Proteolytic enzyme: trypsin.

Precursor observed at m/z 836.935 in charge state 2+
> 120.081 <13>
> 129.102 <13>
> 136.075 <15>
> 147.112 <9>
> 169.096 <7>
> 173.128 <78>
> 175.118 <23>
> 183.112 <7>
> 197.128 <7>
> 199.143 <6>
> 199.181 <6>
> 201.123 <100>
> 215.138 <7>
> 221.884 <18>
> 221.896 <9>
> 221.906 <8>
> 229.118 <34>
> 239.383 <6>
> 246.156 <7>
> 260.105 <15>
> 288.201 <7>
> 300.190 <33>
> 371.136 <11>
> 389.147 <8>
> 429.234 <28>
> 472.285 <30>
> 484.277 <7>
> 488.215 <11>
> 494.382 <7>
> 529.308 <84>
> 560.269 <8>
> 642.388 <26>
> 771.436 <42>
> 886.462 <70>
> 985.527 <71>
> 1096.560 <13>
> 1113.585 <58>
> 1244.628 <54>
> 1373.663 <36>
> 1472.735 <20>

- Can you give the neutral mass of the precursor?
  Evaluating 2 × (m/z − 1.00728) gives 1671.855 Da.

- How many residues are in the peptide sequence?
  The peptide is 15 residues long.

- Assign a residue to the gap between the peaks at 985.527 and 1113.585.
  Difference 128.058, in line with glutamine (Q) (residue mass 128.059).

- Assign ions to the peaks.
  175.118,y1+
288.201,y2+
472.285,y4+
529.308,y5+
642.388,y6+
771.436,y7+
886.462,y8+
985.527,y9+
1113.585,y10+
1244.628,y11+
1373.663,y12+
1472.735,y13+
201.123,b2+
300.190,b3+
429.234,b4+
560.269,b5+
1096.560,y10-NH3+
183.112,b2-H2O+
173.128,a2+
199.143,VV internal
229.118,VE internal
260.105,MQ internal
371.136,EMQ-H2O internal
389.147,EMQ internal
488.215,VEMQ internal

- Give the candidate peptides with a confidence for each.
  1. TVVEMQVDEIGPSLR | 99%

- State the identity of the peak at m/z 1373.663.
  The peak at m/z 1373.663 is assigned to y12+, which represents the last 12 residues (EMQVDEIGPSLR), charge 1+.

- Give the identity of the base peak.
  The m/z 201.123 peak is b2+, meaning the first 2 residues (TV), charge 1+.

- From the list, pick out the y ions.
  y1, y2, y4, y5, y6, y7, y8, y9, y10, y11, y12 and y13.

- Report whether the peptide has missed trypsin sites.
  Missed cleavages: none.